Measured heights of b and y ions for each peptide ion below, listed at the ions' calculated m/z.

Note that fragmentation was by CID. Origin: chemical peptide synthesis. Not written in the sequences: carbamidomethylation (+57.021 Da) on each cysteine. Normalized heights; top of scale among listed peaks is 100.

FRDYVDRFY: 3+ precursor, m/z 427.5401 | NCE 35
152.59 1 b2^2+
182.08 6 y1
210.11 1 b3^2+
243.13 1 y3^2+
291.64 4 b4^2+
300.64 5 y4^2+
304.18 1 b2
329.15 5 y2
341.17 26 b5^2+
350.18 13 y5^2+
398.68 5 b6^2+
419.20 6 b3
431.71 1 y6^2+
476.74 7 b7^2+
485.25 6 y3
489.22 1 y7^2+
550.27 28 b8^2+
567.27 1 y8^2+
582.27 34 b4
600.28 100 y4
681.34 4 b5
699.35 5 y5
796.36 1 b6
862.41 1 y6
977.44 1 y7

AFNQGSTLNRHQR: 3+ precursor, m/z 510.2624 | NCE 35
152.09 1 y2^2+
175.12 1 y1
219.11 8 b2
220.62 1 y3^2+
298.67 1 y4^2+
303.18 1 y2
333.16 2 b3
355.69 1 y5^2+
412.24 2 y6^2+
440.24 1 y3
461.21 4 b4
462.76 4 y7^2+
506.28 1 y8^2+
518.24 1 b5
534.79 51 y9^2+
545.28 1 b10^2+
596.34 1 y4
598.82 21 y10^2+
605.27 1 b6
613.80 1 b11^2+
655.84 100 y11^2+
677.83 1 b12^2+
706.32 1 b7
710.38 1 y5
729.37 4 y12^2+
819.40 1 b8
823.46 1 y6
924.51 1 y7
933.44 1 b9
1226.60 1 b11

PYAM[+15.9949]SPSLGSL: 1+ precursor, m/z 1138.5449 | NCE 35
332.16 6 b3
389.24 3 y4
476.27 2 y5
479.20 23 b4
566.23 33 b5
573.32 100 y6
660.36 40 y7
663.28 13 b6
750.31 10 b7
807.39 17 y8
863.40 67 b8
878.43 24 y9
920.42 25 b9
1007.45 43 b10
1041.49 5 y10

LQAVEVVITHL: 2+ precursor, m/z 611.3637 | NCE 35
242.15 35 b2
269.16 6 y2
313.19 24 b3
341.22 2 y6^2+
370.21 12 y3
405.74 1 y7^2+
412.26 16 b4
455.27 1 y8^2+
483.29 26 y4
490.79 2 y9^2+
541.30 9 b5
545.82 22 b10^2+
554.82 14 y10^2+
582.36 39 y5
640.37 9 b6
681.43 18 y6
739.43 16 b7
810.47 50 y7
852.52 8 b8
909.54 35 y8
953.57 2 b9
980.58 100 y9
1090.63 1 b10
1108.64 1 y10

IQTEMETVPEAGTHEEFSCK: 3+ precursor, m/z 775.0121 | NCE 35
242.15 4 b2
271.13 1 y4^2+
307.14 1 y2
343.20 1 b3
394.18 1 y3
400.17 1 y6^2+
472.24 1 b4
519.22 1 y8^2+
541.24 1 y4
547.73 1 y9^2+
583.25 3 y10^2+
603.28 2 b5
670.29 1 y5
696.30 22 y12^2+
732.32 2 b6
745.83 7 y13^2+
796.36 7 y14^2+
799.33 1 y6
827.37 1 b15^2+
833.37 1 b7
860.88 15 y15^2+
891.90 1 b16^2+
926.40 19 y16^2+
932.44 2 b8
936.39 1 y7
965.43 1 b17^2+
990.92 10 y17^2+
1029.49 1 b9
1037.44 1 y8
1041.44 100 y18^2+
1088.96 1 b19^2+
1094.46 1 y9
1105.47 1 y19^2+
1158.53 1 b10
1165.49 1 y10
1229.57 1 b11
1286.59 1 b12
1294.54 1 y11
1387.64 1 b13
1391.59 4 y12
1490.66 1 y13
1591.71 1 y14

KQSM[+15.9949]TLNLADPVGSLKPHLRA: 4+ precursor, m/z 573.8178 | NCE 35
166.10 1 y4^3+
172.60 1 b3^2+
180.12 1 y3^2+
198.46 1 y5^3+
241.15 1 y6^3+
246.12 1 b4^2+
246.16 1 y2
257.16 1 b2
278.85 1 y7^3+
296.64 4 b5^2+
297.18 1 y5^2+
307.86 1 y8^3+
326.87 1 y9^3+
344.19 6 b3
353.18 8 b6^2+
359.24 1 y3
359.89 1 y10^3+
361.23 1 y6^2+
392.24 39 y11^3+
410.21 6 b7^2+
430.58 16 y12^3+
461.29 4 y8^2+
466.75 17 b8^2+
489.80 8 y9^2+
491.23 2 b4
491.96 10 y14^3+
496.30 2 y4
502.27 12 b9^2+
529.97 36 y15^3+
539.33 8 y10^2+
559.78 23 b10^2+
567.67 3 y16^3+
587.86 71 y11^2+
592.28 13 b5
593.35 7 y5
599.66 1 b17^3+
601.35 2 y17^3+
608.31 2 b11^2+
645.34 79 b18^3+
645.37 79 y12^2+
650.36 2 y18^3+
679.37 3 y19^3+
680.89 79 y13^2+
686.35 3 b13^2+
705.36 10 b6
721.45 5 y6
729.87 3 b14^2+
735.07 7 b20^3+
737.43 27 y14^2+
786.41 3 b15^2+
794.45 100 y15^2+
819.40 8 b7
834.53 1 y7
850.46 1 b16^2+
901.52 1 y17^2+
921.56 1 y8
932.49 2 b8
967.51 1 b18^2+
978.58 1 y9
1003.52 2 b9
1018.55 1 y19^2+
1024.05 1 b19^2+
1077.65 1 y10
1082.58 1 y20^2+
1118.55 4 b10
1174.71 1 y11
1289.73 1 y12

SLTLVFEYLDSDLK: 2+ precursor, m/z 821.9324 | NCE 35
260.20 3 y2
302.17 3 b3
375.22 5 y3
415.26 6 b4
427.22 1 y7^2+
462.26 12 y4
514.32 16 b5
565.27 1 y9^2+
577.28 39 y5
614.81 1 y10^2+
661.39 6 b6
671.35 1 y11^2+
690.37 17 y6
721.87 12 y12^2+
778.42 1 y13^2+
790.43 10 b7
853.43 33 y7
953.50 8 b8
982.47 29 y8
1066.58 17 b9
1129.54 100 y9
1181.61 15 b10
1228.61 26 y10
1268.64 7 b11
1341.69 6 y11
1383.67 4 b12
1442.74 4 y12
1496.75 6 b13

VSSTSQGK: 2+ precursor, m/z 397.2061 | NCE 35
147.11 2 y1
187.11 34 b2
204.13 3 y2
210.12 1 y4^2+
274.14 3 b3
304.16 7 y6^2+
332.19 6 y3
347.67 3 y7^2+
375.19 8 b4
419.22 7 y4
462.22 5 b5
520.27 10 y5
590.28 6 b6
607.30 100 y6
647.30 3 b7
694.34 23 y7

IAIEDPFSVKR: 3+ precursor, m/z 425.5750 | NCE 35
152.11 1 y2^2+
175.12 1 y1
185.13 9 b2
201.64 1 y3^2+
245.16 1 y4^2+
298.21 1 b3
303.21 1 y2
318.70 1 y5^2+
367.22 18 y6^2+
402.28 1 y3
427.26 1 b4
489.26 14 y8^2+
489.31 14 y4
542.28 3 b5
545.80 100 y9^2+
581.32 26 y10^2+
636.38 1 y5
639.33 1 b6
733.44 2 y6
786.40 1 b7
848.46 1 y7
873.44 1 b8
972.50 1 b9
977.51 1 y8

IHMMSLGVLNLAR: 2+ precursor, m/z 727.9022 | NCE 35
246.16 2 y2
251.15 27 b2
343.22 1 y6^2+
357.18 1 b6^2+
359.24 5 y3
382.19 27 b3
428.27 4 y8^2+
435.22 1 b8^2+
473.28 19 y4
513.23 12 b4
537.31 2 y10^2+
548.79 3 b10^2+
586.37 29 y5
600.26 17 b5
602.83 2 y11^2+
605.33 2 b11^2+
671.36 45 y12^2+
685.44 18 y6
713.35 34 b6
742.46 60 y7
770.37 12 b7
855.54 24 y8
869.44 24 b8
942.57 41 y9
982.52 18 b9
1073.61 46 y10
1096.56 5 b10
1204.65 100 y11
1209.65 7 b11
1280.69 10 b12
1341.71 1 y12

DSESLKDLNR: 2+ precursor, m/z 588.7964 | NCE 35
175.12 3 y1
203.07 3 b2
289.16 4 y2
323.19 4 y5^2+
332.11 2 b3
379.73 2 y6^2+
388.18 1 b7^2+
402.25 46 y3
419.14 6 b4
423.25 33 y7^2+
487.77 16 y8^2+
501.74 1 b9^2+
517.27 54 y4
531.28 100 y9^2+
645.37 61 y5
660.32 5 b6
758.45 25 y6
775.35 26 b7
845.48 26 y7
888.43 3 b8
974.53 4 y8
1002.47 4 b9
1061.56 1 y9

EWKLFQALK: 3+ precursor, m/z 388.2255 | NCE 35
147.11 6 y1
166.12 2 y3^2+
230.15 18 y4^2+
260.20 14 y2
279.16 1 b4^2+
303.68 17 y5^2+
316.13 1 b2
331.23 100 y3
352.69 1 b5^2+
360.23 2 y6^2+
416.72 1 b6^2+
424.27 14 y7^2+
444.22 2 b3
459.29 72 y4
508.78 1 b8^2+
517.31 3 y8^2+
557.31 1 b4
606.36 5 y5
704.38 4 b5
719.45 1 y6
832.44 1 b6
903.47 1 b7

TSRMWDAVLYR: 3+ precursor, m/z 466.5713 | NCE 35
173.10 1 b3^2+
175.12 1 y1
189.09 1 b2
226.14 5 y3^2+
238.62 1 b4^2+
275.67 10 y4^2+
311.19 4 y5^2+
331.66 5 b5^2+
338.18 24 y2
345.19 1 b3
368.70 2 y6^2+
389.17 18 b6^2+
424.69 28 b7^2+
451.27 100 y3
461.74 1 y7^2+
474.22 12 b8^2+
476.23 2 b4
527.26 1 y8^2+
530.77 13 b9^2+
550.33 27 y4
605.31 5 y9^2+
612.30 3 b10^2+
621.37 10 y5
648.83 7 y10^2+
662.31 6 b5
736.40 4 y6
777.33 9 b6
848.37 14 b7
922.48 1 y7
947.44 4 b8
1053.52 1 y8
1060.52 1 b9